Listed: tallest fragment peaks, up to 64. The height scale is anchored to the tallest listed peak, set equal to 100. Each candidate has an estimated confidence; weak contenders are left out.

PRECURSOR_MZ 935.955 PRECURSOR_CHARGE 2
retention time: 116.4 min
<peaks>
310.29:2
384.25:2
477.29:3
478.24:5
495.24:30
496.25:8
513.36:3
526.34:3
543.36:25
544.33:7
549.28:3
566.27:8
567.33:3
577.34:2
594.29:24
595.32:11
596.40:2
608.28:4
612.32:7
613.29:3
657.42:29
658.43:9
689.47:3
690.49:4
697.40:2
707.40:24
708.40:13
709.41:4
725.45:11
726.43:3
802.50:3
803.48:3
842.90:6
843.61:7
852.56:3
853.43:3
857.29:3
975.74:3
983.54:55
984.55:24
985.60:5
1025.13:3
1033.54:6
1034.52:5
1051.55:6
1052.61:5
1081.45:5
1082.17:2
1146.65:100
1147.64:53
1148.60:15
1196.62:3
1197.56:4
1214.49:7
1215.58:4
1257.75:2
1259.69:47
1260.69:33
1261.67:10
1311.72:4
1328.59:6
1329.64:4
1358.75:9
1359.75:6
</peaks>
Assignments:
ion	m/z
y9	1146.65
y8	983.54
y9 iso1	1147.64
y10	1259.69
y10 iso1	1260.69
b5-H2O	495.24
y6	657.42
y5	543.36
b6-H2O	594.29
b7-H2O	707.40
y8 iso1	984.55
b7	725.45
y11	1358.75
y6 iso1	658.43
y5 iso1	544.33
b10	1214.49
b6	612.32
b9	1051.55
b11	1328.59
b9-H2O	1033.54
y11 iso1	1359.75
b9 iso1	1052.61
b10 iso1	1215.58
b11 iso1	1329.64
b10-NH3	1197.56
y7-NH3	803.48
b10-H2O	1196.62
b5	513.36
y7-H2O	802.50
y5-NH3	526.34
b6 iso1	613.29
b7 iso1	726.43
a7	697.40
Assignment: EGPNDVIYYYNPSIAR
Confidence: near certain
Mods: none | Formula: C85H123N21O27 | Intensity explained: 78% | Backbone bonds with an ion: 7 of 15 | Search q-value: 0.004 | Protein: Cell wall hydrolase SleB domain-containing protein (B9G79_13640, A0A1Z3NAN1) | Residues: 119-134 | Observed mass: 1869.895 Da

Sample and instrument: The proteins underwent trypsin digestion. Peptide fragmentation: CID. Fragment tolerance: 0.5 m/z.